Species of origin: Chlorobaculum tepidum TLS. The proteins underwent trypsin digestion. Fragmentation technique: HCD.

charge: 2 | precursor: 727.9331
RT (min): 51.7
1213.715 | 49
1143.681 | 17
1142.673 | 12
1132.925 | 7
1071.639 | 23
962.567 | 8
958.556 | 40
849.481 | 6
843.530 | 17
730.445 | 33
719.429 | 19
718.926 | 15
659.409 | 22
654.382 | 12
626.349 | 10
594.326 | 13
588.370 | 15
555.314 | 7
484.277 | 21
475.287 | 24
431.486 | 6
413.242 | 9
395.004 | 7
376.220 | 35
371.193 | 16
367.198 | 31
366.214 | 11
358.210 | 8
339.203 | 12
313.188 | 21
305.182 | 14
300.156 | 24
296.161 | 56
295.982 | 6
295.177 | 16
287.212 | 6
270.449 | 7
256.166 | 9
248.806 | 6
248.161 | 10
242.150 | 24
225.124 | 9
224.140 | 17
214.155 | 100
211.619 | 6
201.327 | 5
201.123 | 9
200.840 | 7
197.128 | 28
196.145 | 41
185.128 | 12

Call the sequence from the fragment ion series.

Precursor record: m/z 727.9331 | charge 2+ | neutral mass 1453.852 Da.

Take water plus a proton (19.018) as the start and read the y series from the C-terminus:
y2 248.161: +229.143 = maybe K + T; order not shown
y3 305.182: +57.021 = G
y4 376.220: +71.038 = A
y5 475.287: +99.067 = V
y6 588.370: +113.083 = L/I
y7 659.409: +71.039 = A
y8 730.445: +71.036 = A
y9 843.530: +113.085 = L/I
y10 958.556: +115.026 = D
y11 1071.639: +113.083 = L/I
y12 1142.673: +71.034 = A
y13 1213.715: +71.042 = A
Last y -> MH+ (whole peptide): 241.14 = maybe L/I + Q; order not shown

With a proton (1.007) as the starting point, the b ladder from the N-terminus reads:
b2 242.150: +241.143 = maybe L/I + Q; order not shown
b3 313.188: +71.038 = A

Reading, N- to C-terminus: <gap 241.143>AALDLAALVAG<gap 229.143> (unresolved stretches are given as masses). Mass does not tell L from I, so L stands for either.

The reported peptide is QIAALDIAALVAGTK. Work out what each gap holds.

241.143 Da is QI, whose residues add up to 241.143.
229.143 Da is TK, whose residues add up to 229.143.
Its calculated mass is 1453.850 Da, and the precursor gives 1453.852.

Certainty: 0.99
Annotated peaks: 185.128: int IA, 214.155: a2, 224.140: b2-H2O, 225.124: b2-NH3, 242.150: b2, 248.161: y2, 256.166: int IAA, 295.177: b3-H2O, 296.161: b3-NH3, 300.156: int ALD, 305.182: y3, 313.188: b3, 358.210: y4-H2O, 366.214: b4-H2O, 367.198: b4-NH3, 371.193: int AALD, 376.220: y4, 413.242: int ALDI, 475.287: y5, 588.370: y6, 594.326: b6-H2O, 659.409: y7, 718.926: prec-H2O^2, 719.429: prec-H2O^2 M+1, 730.445: y8, 843.530: y9, 849.481: b9-H2O, 958.556: y10, 962.567: b10-H2O, 1071.639: y11, 1142.673: y12, 1143.681: y12 M+1, 1213.715: y13